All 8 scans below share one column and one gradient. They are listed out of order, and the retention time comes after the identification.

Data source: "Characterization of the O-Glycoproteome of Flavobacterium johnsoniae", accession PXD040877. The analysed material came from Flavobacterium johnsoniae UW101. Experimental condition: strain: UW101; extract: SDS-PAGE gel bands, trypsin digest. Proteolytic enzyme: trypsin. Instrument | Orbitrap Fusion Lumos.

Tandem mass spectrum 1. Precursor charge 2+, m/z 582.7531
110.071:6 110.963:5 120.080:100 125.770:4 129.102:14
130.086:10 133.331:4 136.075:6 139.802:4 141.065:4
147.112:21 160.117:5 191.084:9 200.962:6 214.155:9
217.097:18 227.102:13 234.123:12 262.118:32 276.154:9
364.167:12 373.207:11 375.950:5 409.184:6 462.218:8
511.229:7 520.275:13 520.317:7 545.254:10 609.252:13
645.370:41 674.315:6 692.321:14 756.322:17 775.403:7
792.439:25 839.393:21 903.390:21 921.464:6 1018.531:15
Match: FNFFM[+15.9949]GEEK
Match confidence: firm, 99%
Assigned peaks:
110.071:6(unassigned) 110.963:5(unassigned) 120.080:100(imm. F) 125.770:4(unassigned) 129.102:14(y1-H2O)
130.086:10(y1-NH3) 133.331:4(unassigned) 136.075:6(unassigned) 139.802:4(unassigned) 141.065:4(unassigned)
147.112:21(y1) 160.117:5(unassigned) 191.084:9(unassigned) 200.962:6(unassigned) 214.155:9(unassigned)
217.097:18(unassigned) 227.102:13(unassigned) 234.123:12(a2) 262.118:32(b2) 276.154:9(y2)
364.167:12(unassigned) 373.207:11(unassigned) 375.950:5(unassigned) 409.184:6(b3) 462.218:8(y4)
511.229:7(unassigned) 520.275:13(unassigned) 520.317:7(unassigned) 545.254:10(y5-CH4SO) 609.252:13(y5)
645.370:41(unassigned) 674.315:6(unassigned) 692.321:14(y6-CH4SO) 756.322:17(y6) 775.403:7(unassigned)
792.439:25(unassigned) 839.393:21(y7-CH4SO) 903.390:21(y7) 921.464:6(unassigned) 1018.531:15(unassigned)
Apparently also in the isolation window: RFLIDFPEK/2 at m/z 582.82, with y3 373.207, y4 520.275, b5 645.370, b6 792.439, b8 1018.531
RT (min): 37.3

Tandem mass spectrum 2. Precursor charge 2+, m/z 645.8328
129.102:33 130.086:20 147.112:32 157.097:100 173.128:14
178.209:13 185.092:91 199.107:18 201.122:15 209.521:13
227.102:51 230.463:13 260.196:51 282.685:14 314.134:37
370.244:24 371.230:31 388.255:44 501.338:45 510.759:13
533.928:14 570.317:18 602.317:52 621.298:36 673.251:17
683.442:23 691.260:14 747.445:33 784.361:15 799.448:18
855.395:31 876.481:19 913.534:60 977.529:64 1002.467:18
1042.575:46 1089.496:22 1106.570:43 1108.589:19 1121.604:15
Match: SPETEM[+15.9949]VLQLK
Match confidence: firm, 99%
Assigned peaks:
129.102:33(y1-H2O) 130.086:20(y1-NH3) 147.112:32(y1) 157.097:100(a2) 173.128:14(unassigned)
178.209:13(unassigned) 185.092:91(b2) 199.107:18(internal PE-CO) 201.122:15(unassigned) 209.521:13(unassigned)
227.102:51(internal PE) 230.463:13(unassigned) 260.196:51(y2) 282.685:14(unassigned) 314.134:37(b3)
370.244:24(y3-H2O) 371.230:31(y3-NH3) 388.255:44(y3) 501.338:45(y4) 510.759:13(unassigned)
533.928:14(unassigned) 570.317:18(y10-CH4SO^2) 602.317:52(y10^2) 621.298:36(unassigned) 673.251:17(b6-H2O)
683.442:23(y6-CH4SO) 691.260:14(b6) 747.445:33(y6) 784.361:15(unassigned) 799.448:18(unassigned)
855.395:31(unassigned) 876.481:19(y7) 913.534:60(y8-CH4SO) 977.529:64(y8) 1002.467:18(unassigned)
1042.575:46(y9-CH4SO) 1089.496:22(unassigned) 1106.570:43(y9) 1108.589:19(unassigned) 1121.604:15(unassigned)
Apparently also in the isolation window: VTSFAYPYGER/2 at m/z 645.31, with b2 201.122, y5 621.298, y6 784.361, y7 855.395, y8 1002.467, y9 1089.496
RT (min): 33.5

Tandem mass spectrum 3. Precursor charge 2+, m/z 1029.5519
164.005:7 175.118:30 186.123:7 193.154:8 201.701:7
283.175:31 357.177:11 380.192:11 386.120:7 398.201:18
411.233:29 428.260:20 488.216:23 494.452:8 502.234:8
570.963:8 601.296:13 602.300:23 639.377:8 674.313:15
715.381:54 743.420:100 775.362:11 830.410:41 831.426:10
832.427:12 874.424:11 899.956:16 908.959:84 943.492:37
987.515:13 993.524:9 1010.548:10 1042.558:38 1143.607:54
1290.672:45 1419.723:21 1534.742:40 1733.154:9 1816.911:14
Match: KLPGKDEFTVIDLGNNAAR
Match confidence: firm, 99%
Assigned peaks:
164.005:7(unassigned) 175.118:30(y1) 186.123:7(internal GK) 193.154:8(unassigned) 201.701:7(unassigned)
283.175:31(internal PGK) 357.177:11(unassigned) 380.192:11(unassigned) 386.120:7(unassigned) 398.201:18(internal PGKD)
411.233:29(unassigned) 428.260:20(unassigned) 488.216:23(unassigned) 494.452:8(unassigned) 502.234:8(unassigned)
570.963:8(unassigned) 601.296:13(unassigned) 602.300:23(y6) 639.377:8(b6) 674.313:15(internal PGKDEF)
715.381:54(y7) 743.420:100(unassigned) 775.362:11(unassigned) 830.410:41(y8) 831.426:10(unassigned)
832.427:12(unassigned) 874.424:11(unassigned) 899.956:16(y17-H2O^2) 908.959:84(y17^2) 943.492:37(y9)
987.515:13(unassigned) 993.524:9(unassigned) 1010.548:10(unassigned) 1042.558:38(y10) 1143.607:54(y11)
1290.672:45(y12) 1419.723:21(y13) 1534.742:40(y14) 1733.154:9(unassigned) 1816.911:14(y17)
RT (min): 34.9

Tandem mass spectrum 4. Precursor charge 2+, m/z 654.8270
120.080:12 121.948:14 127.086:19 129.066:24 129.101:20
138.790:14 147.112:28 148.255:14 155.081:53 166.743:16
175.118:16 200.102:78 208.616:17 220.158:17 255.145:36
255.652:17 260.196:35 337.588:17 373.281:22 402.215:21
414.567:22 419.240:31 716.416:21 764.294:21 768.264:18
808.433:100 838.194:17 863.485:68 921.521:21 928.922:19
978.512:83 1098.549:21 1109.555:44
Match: AGAMDFDDLLLK
Match confidence: firm, 99%
Assigned peaks:
120.080:12(imm. F) 121.948:14(unassigned) 127.086:19(unassigned) 129.066:24(b2) 129.101:20(y1-H2O)
138.790:14(unassigned) 147.112:28(y1) 148.255:14(unassigned) 155.081:53(unassigned) 166.743:16(unassigned)
175.118:16(unassigned) 200.102:78(b3) 208.616:17(unassigned) 220.158:17(unassigned) 255.145:36(unassigned)
255.652:17(unassigned) 260.196:35(y2) 337.588:17(unassigned) 373.281:22(y3) 402.215:21(unassigned)
414.567:22(unassigned) 419.240:31(unassigned) 716.416:21(y6) 764.294:21(unassigned) 768.264:18(unassigned)
808.433:100(unassigned) 838.194:17(unassigned) 863.485:68(y7) 921.521:21(unassigned) 928.922:19(unassigned)
978.512:83(y8) 1098.549:21(unassigned) 1109.555:44(y9)
RT (min): 49.3

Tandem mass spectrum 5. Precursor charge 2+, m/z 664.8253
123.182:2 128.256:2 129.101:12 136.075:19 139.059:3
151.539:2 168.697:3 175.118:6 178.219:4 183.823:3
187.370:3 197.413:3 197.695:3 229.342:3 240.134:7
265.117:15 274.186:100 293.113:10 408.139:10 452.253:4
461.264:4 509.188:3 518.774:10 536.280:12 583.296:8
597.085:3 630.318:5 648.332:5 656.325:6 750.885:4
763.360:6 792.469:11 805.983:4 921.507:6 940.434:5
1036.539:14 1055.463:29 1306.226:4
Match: YEDEKKFDVR
Match confidence: firm, 99%
Assigned peaks:
123.182:2(unassigned) 128.256:2(unassigned) 129.101:12(unassigned) 136.075:19(imm. Y) 139.059:3(unassigned)
151.539:2(unassigned) 168.697:3(unassigned) 175.118:6(y1) 178.219:4(unassigned) 183.823:3(unassigned)
187.370:3(unassigned) 197.413:3(unassigned) 197.695:3(unassigned) 229.342:3(unassigned) 240.134:7(unassigned)
265.117:15(a2) 274.186:100(y2) 293.113:10(b2) 408.139:10(b3) 452.253:4(y7-H2O^2)
461.264:4(y7^2) 509.188:3(unassigned) 518.774:10(y8^2) 536.280:12(y4) 583.296:8(y9^2)
597.085:3(unassigned) 630.318:5(unassigned) 648.332:5(unassigned) 656.325:6(unassigned) 750.885:4(unassigned)
763.360:6(unassigned) 792.469:11(y6) 805.983:4(unassigned) 921.507:6(y7) 940.434:5(b7)
1036.539:14(y8) 1055.463:29(b8) 1306.226:4(unassigned)
RT (min): 22.4

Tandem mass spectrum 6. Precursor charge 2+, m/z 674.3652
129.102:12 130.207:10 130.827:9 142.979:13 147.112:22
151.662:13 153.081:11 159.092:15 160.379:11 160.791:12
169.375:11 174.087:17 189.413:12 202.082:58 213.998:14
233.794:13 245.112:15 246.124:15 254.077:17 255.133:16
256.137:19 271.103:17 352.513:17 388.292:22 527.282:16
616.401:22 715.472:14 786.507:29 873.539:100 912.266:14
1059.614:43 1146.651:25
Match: NSSWSAVDLKIK
Match confidence: firm, 99%
Assigned peaks:
129.102:12(y1-H2O) 130.207:10(unassigned) 130.827:9(unassigned) 142.979:13(unassigned) 147.112:22(y1)
151.662:13(unassigned) 153.081:11(unassigned) 159.092:15(imm. W) 160.379:11(unassigned) 160.791:12(unassigned)
169.375:11(unassigned) 174.087:17(a2) 189.413:12(unassigned) 202.082:58(b2) 213.998:14(unassigned)
233.794:13(unassigned) 245.112:15(unassigned) 246.124:15(unassigned) 254.077:17(unassigned) 255.133:16(unassigned)
256.137:19(unassigned) 271.103:17(b3-H2O) 352.513:17(unassigned) 388.292:22(y3) 527.282:16(unassigned)
616.401:22(y5) 715.472:14(y6) 786.507:29(y7) 873.539:100(y8) 912.266:14(unassigned)
1059.614:43(y9) 1146.651:25(y10)
RT (min): 33.7

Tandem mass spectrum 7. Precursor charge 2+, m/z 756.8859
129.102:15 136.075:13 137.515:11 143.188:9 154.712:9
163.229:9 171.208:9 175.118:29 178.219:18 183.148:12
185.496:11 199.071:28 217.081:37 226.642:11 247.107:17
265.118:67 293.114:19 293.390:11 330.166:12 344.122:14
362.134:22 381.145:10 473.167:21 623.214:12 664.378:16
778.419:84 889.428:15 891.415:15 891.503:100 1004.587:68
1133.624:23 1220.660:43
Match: EYSELINNYLVR
Match confidence: firm, 99%
Assigned peaks:
129.102:15(unassigned) 136.075:13(imm. Y) 137.515:11(unassigned) 143.188:9(unassigned) 154.712:9(unassigned)
163.229:9(unassigned) 171.208:9(unassigned) 175.118:29(y1) 178.219:18(unassigned) 183.148:12(unassigned)
185.496:11(unassigned) 199.071:28(internal SE-H2O) 217.081:37(internal SE) 226.642:11(unassigned) 247.107:17(unassigned)
265.118:67(a2) 293.114:19(b2) 293.390:11(unassigned) 330.166:12(internal SEL) 344.122:14(unassigned)
362.134:22(b3-H2O) 381.145:10(unassigned) 473.167:21(unassigned) 623.214:12(unassigned) 664.378:16(y5)
778.419:84(y6) 889.428:15(unassigned) 891.415:15(unassigned) 891.503:100(y7) 1004.587:68(y8)
1133.624:23(y9) 1220.660:43(y10)
RT (min): 43.6

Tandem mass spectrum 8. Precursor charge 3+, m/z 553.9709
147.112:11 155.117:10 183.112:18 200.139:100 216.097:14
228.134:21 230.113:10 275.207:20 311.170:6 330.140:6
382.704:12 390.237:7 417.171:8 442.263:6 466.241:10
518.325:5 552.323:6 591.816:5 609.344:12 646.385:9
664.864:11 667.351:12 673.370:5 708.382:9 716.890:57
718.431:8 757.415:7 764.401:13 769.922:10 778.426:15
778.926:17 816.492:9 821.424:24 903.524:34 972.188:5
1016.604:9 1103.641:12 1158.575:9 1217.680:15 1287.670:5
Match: NLSQNSLSVAQKDKK
Match confidence: firm, 99%
Assigned peaks:
147.112:11(y1) 155.117:10(unassigned) 183.112:18(unassigned) 200.139:100(a2) 216.097:14(internal SQ)
228.134:21(b2) 230.113:10(unassigned) 275.207:20(y2) 311.170:6(unassigned) 330.140:6(internal SQN)
382.704:12(unassigned) 390.237:7(y3) 417.171:8(internal SQNS) 442.263:6(unassigned) 466.241:10(unassigned)
518.325:5(y4) 552.323:6(y10^2) 591.816:5(unassigned) 609.344:12(y11^2) 646.385:9(y5)
664.864:11(y12-NH3^2) 667.351:12(unassigned) 673.370:5(y12^2) 708.382:9(y13-NH3^2) 716.890:57(y13^2)
718.431:8(unassigned) 757.415:7(unassigned) 764.401:13(unassigned) 769.922:10(unassigned) 778.426:15(unassigned)
778.926:17(unassigned) 816.492:9(y7) 821.424:24(unassigned) 903.524:34(y8) 972.188:5(unassigned)
1016.604:9(y9) 1103.641:12(y10) 1158.575:9(unassigned) 1217.680:15(y11) 1287.670:5(unassigned)
RT (min): 22.1